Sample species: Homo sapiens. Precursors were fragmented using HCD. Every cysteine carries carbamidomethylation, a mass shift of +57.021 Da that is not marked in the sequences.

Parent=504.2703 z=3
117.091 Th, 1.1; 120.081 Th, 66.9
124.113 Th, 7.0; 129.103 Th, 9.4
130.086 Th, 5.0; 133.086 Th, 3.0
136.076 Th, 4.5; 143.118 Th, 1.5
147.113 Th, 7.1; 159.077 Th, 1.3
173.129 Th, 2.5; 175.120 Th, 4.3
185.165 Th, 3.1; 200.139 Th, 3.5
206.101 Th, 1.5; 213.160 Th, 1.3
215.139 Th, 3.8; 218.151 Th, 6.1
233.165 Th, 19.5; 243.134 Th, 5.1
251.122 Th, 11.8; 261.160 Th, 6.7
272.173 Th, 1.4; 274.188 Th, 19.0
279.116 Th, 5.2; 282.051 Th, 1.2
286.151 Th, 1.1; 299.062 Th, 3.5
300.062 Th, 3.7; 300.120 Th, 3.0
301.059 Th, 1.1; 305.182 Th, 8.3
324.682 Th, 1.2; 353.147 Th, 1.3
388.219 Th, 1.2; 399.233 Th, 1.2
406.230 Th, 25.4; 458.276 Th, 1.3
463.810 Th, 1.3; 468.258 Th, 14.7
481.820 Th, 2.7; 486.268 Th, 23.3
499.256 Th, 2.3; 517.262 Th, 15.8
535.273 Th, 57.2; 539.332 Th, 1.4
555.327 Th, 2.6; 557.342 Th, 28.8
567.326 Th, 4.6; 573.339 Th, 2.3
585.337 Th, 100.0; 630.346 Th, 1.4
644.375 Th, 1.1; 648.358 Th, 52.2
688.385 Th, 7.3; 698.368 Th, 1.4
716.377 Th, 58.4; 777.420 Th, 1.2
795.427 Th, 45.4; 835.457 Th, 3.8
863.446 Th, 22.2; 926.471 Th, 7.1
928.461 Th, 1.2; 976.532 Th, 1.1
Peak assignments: {"147.113": "y1 +K", "218.151": "y2 +A", "305.182": "y3 +S", "406.230": "y4 +T", "535.273": "y5 +E", "648.358": "y6 +I", "324.682": "y6++", "795.427": "y7 +F", "926.471": "y8 +M", "863.446": "b7", "976.532": "b8 +I", "129.103": "y1-H2O", "130.086": "y1-NH3", "200.139": "y2-H2O", "388.219": "y4-H2O", "517.262": "y5-H2O", "630.346": "y6-H2O", "777.420": "y7-H2O", "159.077": "int. SA", "215.139": "int. EL-CO", "233.165": "int. FI-CO", "243.134": "int. EL", "251.122": "int. MF-CO", "261.160": "int. FI", "279.116": "int. MF", "120.081": "immonium F"}
Assignment: KELN(deam)VMFIETSAK (0.90)
Chemical formula: C67H111N15O22S | Error: +9.4 ppm | Matched intensity: 55% | Bonds covered: 8 of 12 | From protein: Ras-related protein Rab-6A (RAB6A, P20340) | Order taken from the database: K1-V5